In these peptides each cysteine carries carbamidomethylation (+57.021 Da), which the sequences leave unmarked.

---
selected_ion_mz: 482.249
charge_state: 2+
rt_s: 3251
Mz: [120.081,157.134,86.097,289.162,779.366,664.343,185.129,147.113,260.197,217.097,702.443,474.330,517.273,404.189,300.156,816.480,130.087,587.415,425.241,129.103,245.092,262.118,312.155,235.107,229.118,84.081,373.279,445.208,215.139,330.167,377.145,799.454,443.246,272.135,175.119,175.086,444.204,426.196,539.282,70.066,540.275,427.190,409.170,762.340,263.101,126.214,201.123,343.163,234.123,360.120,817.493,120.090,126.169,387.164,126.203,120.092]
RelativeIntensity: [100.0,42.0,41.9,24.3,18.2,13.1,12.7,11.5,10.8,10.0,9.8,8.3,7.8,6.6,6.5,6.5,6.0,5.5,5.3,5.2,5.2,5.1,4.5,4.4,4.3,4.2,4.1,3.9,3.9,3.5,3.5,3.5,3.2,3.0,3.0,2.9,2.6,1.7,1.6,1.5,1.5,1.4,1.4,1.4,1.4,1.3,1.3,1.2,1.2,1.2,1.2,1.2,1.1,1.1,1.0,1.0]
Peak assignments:
120.08,imm(F)
157.13,a2
86.10,imm(L/I)
289.16,y2
779.37,y6
664.34,y5
185.13,b2
517.27,y4
404.19,y3
300.16,b3
235.11,internal-DF-CO
229.12,internal-LD
272.14,y2-NH3
175.12,y1
762.34,y6-NH3
263.10,internal-DF
201.12,internal-LD-CO
343.16,internal-LDN
387.16,y3-NH3
Call: ALDFLDNR
Match probability: 0.99
Modified residues: none
Chemical formula: C42H66N12O14
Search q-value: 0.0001
Protein: peptidylprolyl isomerase (zda, Q7K3D4)
Protein's organism: Drosophila melanogaster
Stretches of unproven order: A1-L2
Looks chimeric with: FNDLTLIK (2+), giving y1 147.11, y2 260.20, b2 262.12, y3 373.28, b3 377.15, y4 474.33, y5 587.42, y6 702.44, y7 816.48

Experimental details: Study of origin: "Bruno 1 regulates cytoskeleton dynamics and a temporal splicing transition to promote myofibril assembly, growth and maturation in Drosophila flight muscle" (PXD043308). The biological material was derived from Drosophila melanogaster. The sample: material: flight muscle. The protein sample was treated with trypsin for digestion. Note that the data were acquired on Q Exactive HF with HCD fragmentation.